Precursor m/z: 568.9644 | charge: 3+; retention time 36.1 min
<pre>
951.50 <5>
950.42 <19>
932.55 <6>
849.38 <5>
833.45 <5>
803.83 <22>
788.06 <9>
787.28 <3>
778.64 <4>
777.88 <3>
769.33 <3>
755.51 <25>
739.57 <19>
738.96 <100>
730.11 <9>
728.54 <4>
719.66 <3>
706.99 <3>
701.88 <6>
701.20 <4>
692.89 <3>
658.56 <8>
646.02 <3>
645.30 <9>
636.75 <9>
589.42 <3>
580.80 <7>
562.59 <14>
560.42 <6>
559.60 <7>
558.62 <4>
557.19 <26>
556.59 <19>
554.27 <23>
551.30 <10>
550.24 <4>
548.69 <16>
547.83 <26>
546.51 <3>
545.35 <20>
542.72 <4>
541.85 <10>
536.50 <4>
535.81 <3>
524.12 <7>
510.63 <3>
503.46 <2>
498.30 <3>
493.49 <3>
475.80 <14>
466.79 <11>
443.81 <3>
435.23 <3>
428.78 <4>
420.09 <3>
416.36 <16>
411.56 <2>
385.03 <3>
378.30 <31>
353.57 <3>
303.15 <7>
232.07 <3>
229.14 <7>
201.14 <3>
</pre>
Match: VEGM[Oxidation]RPYTPLELAGR [99%]
PTMs: oxidation on M4; Chemical formula: C74H121N21O23S; Theoretical neutral mass: 1703.8665 Da; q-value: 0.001; Order not fixed by the main ion series: G3-R5, P6-Y7, G14-R15
Fragment matches:
<pre>
951.50 <5> "b8 13C"
950.42 <19> "b8"
932.55 <6> "unknown"
849.38 <5> "b7"
833.45 <5> "unknown"
803.83 <22> "y14^2"
788.06 <9> "unknown"
787.28 <3> "unknown"
778.64 <4> "unknown"
777.88 <3> "unknown"
769.33 <3> "unknown"
755.51 <25> "y7"
739.57 <19> "unknown"
738.96 <100> "y13^2"
730.11 <9> "y13-H2O^2"
728.54 <4> "unknown"
719.66 <3> "unknown"
706.99 <3> "unknown"
701.88 <6> "unknown"
701.20 <4> "unknown"
692.89 <3> "unknown"
658.56 <8> "y6"
646.02 <3> "unknown"
645.30 <9> "b11^2"
636.75 <9> "unknown"
589.42 <3> "b5"
580.80 <7> "b10^2"
562.59 <14> "unknown"
560.42 <6> "unknown"
559.60 <7> "unknown"
558.62 <4> "unknown"
557.19 <26> "unknown"
556.59 <19> "unknown"
554.27 <23> "unknown"
551.30 <10> "unknown"
550.24 <4> "unknown"
548.69 <16> "unknown"
547.83 <26> "unknown"
546.51 <3> "y5 13C"
545.35 <20> "y5"
542.72 <4> "unknown"
541.85 <10> "unknown"
536.50 <4> "unknown"
535.81 <3> "unknown"
524.12 <7> "unknown"
510.63 <3> "unknown"
503.46 <2> "unknown"
498.30 <3> "unknown"
493.49 <3> "unknown"
475.80 <14> "b8^2"
466.79 <11> "b8-H2O^2"
443.81 <3> "unknown"
435.23 <3> "unknown"
428.78 <4> "y8^2"
420.09 <3> "unknown"
416.36 <16> "y4"
411.56 <2> "unknown"
385.03 <3> "unknown"
378.30 <31> "y7^2"
353.57 <3> "unknown"
303.15 <7> "y3"
232.07 <3> "y2"
229.14 <7> "b2"
201.14 <3> "a2"
</pre>

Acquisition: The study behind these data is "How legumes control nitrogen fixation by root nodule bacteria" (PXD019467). Sample species: Rhizobium johnstonii 3841. The study compares the proteome of Rhizobium leguminosarum bv. viciae 3841 bacteroids isolated from pea root nodules with free-living cells, to support building a core metabolic model of bacteroid metabolism. Unlabelled bacteroids were mixed with 15N-labelled free-living cells in equal protein amounts (three replicates), separated by SDS-PAGE into gel slices, and each slice was analysed by LC-MS/MS. Bacteroids (Percoll-purified from pea nodules) mixed 1:1 by protein with 15N-labelled AMS-succinate cultures; methanol-chloroform precipitation, SDS-PAGE, 12-15 gel slices, in-gel trypsin digestion; nanoAcquity C18 nanoLC, LTQ-Orbitrap, top-5 CID data-dependent. Sample details: strain: 3841; material: bacterial cells (nodule bacteroids mixed with free-living cells); mix: unlabelled pea nodule bacteroids vs 15N-labelled free-living cells (AMS with succinate). Proteolysis: trypsin. Spectra from LTQ Orbitrap, fragmentation method CID. The fragment scans are low resolution (about ±0.5 m/z).